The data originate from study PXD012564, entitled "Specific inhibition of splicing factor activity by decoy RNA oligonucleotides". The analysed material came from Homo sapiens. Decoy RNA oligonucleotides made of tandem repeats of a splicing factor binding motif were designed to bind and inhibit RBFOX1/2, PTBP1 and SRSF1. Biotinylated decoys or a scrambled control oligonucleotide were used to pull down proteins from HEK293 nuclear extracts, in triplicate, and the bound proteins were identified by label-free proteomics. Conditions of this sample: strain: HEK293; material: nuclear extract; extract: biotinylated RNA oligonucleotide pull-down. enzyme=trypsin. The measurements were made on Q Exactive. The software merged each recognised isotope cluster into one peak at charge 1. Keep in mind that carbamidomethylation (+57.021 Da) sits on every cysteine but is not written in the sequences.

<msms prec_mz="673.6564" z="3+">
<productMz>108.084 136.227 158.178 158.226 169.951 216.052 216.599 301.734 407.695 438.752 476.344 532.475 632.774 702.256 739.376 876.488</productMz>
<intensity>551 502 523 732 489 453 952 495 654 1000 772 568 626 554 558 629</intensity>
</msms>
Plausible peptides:
  QEEAEDPACIPIFWVSK (prob. 60%)
  something unlisted (prob. 40%)
Fragment ions: 438.752 (y7++); 702.256 (b6); 876.488 (y7)